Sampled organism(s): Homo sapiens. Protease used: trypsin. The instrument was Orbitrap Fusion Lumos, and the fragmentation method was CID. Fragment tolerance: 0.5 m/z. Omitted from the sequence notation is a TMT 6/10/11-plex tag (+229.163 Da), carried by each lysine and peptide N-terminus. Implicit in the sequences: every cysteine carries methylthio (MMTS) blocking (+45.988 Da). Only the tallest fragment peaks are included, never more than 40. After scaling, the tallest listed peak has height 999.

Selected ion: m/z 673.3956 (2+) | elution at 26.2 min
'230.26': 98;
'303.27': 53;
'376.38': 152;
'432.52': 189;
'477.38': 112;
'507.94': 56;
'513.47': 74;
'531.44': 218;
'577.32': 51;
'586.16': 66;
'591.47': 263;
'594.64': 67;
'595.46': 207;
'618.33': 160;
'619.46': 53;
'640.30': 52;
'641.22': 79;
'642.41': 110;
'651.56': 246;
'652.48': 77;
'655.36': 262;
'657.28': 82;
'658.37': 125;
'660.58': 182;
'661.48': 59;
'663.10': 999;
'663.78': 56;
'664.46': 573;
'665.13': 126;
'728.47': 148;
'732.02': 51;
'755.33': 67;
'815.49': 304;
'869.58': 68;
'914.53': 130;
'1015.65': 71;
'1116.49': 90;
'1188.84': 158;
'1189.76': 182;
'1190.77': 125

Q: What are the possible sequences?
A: TTVSHNTK [99%]

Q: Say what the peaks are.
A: 303.27 = a1, 376.38 = y1, 432.52 = b2, 477.38 = y2, 513.47 = b3-18, 531.44 = b3, 591.47 = y3, 618.33 = b4, 619.46 = b4 13C, 664.46 = prec-18^2, 728.47 = y4, 755.33 = b5, 815.49 = y5, 869.58 = b6, 914.53 = y6, 1015.65 = y7

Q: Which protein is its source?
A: NADH-cytochrome b5 reductase 1 (CYB5R1, Q9UHQ9), residues 55 to 62.

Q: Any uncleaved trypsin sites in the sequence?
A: No missed sites.

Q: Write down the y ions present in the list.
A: y1, y2, y3, y4, y5, y6 and y7.